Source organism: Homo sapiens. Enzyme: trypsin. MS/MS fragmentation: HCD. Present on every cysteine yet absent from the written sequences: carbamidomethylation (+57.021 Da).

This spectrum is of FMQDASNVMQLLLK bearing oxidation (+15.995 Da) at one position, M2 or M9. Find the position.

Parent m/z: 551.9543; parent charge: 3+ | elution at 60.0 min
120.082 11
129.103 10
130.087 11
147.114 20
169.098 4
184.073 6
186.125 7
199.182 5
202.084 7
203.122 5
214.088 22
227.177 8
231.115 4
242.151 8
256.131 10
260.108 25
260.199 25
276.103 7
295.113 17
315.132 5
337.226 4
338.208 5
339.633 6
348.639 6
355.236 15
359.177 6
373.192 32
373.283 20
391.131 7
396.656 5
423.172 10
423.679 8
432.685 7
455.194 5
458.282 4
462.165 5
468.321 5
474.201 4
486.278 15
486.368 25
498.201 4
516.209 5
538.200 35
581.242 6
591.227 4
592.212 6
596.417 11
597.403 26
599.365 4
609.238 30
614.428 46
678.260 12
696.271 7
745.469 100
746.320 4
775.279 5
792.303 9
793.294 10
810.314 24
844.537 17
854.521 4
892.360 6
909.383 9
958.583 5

Result: site M2, FM(ox)QDASNVMQLLLK. When tested against b4 at 538.200, b5 at 609.238 and y6 at 745.469, the placement at M2 holds and the placement at M9 does not.

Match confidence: 99%
Peak labels: 147.114 -> y1 | 260.199 -> y2 | 373.283 -> y3 | 486.368 -> y4 | 614.428 -> y5 | 745.469 -> y6 | 844.537 -> y7 | 958.583 -> y8 | 295.113 -> b2 | 423.172 -> b3 | 538.200 -> b4 | 609.238 -> b5 | 696.271 -> b6 | 810.314 -> b7 | 909.383 -> b8 | 129.103 -> y1-H2O | 130.087 -> y1-NH3 | 597.403 -> y5-NH3 | 231.115 -> b2-CH4SO | 359.177 -> b3-CH4SO | 474.201 -> b4-CH4SO | 591.227 -> b5-H2O | 592.212 -> b5-NH3 | 678.260 -> b6-H2O | 746.320 -> b7-CH4SO | 792.303 -> b7-H2O | 793.294 -> b7-NH3 | 892.360 -> b8-NH3 | 581.242 -> a5 | 184.073 -> SN-H2O internal | 199.182 -> LL-CO internal | 202.084 -> SN internal | 227.177 -> LL internal | 242.151 -> QL internal | 260.108 -> MQ internal | 276.103 -> M(ox)Q internal | 315.132 -> QDA internal | 355.236 -> QLL internal | 373.192 -> MQL internal | 391.131 -> M(ox)QD internal | 462.165 -> M(ox)QDA internal | 468.321 -> QLLL internal | 486.278 -> MQLL internal | 120.082 -> immonium F